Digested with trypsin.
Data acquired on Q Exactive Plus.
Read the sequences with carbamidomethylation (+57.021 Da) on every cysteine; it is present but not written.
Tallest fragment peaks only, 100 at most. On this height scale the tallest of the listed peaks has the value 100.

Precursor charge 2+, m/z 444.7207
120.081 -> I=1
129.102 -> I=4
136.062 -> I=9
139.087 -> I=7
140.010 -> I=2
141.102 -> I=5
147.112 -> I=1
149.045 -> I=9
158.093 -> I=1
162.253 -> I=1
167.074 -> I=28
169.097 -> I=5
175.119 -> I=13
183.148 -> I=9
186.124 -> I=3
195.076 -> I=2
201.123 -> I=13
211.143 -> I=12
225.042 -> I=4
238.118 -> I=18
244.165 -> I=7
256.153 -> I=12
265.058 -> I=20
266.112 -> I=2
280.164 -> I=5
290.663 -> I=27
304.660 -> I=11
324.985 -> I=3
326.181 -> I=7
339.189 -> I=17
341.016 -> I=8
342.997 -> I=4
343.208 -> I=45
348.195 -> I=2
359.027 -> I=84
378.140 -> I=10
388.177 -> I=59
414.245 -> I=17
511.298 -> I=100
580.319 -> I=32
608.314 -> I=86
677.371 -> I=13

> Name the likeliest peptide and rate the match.
LPS(ph)PAPAR, confident

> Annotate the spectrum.
- y5, 511.298
- y7^2, 388.177
- y3, 343.208
- y6-H3PO4, 580.319
- y6-H3PO4^2, 290.663
- int(PS(ph)), 265.058
- y7-H3PO4^2, 339.189
- y4, 414.245
- y1, 175.119
- y7-H3PO4, 677.371
- b2, 211.143
- y5^2, 256.153
- b3, 378.140
- a2, 183.148
- y3-NH3, 326.181
- b3-H3PO4, 280.164
- int(PA), 169.097
- int(PA-CO), 141.102
- y1-NH3, 158.093

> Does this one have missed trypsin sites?
No.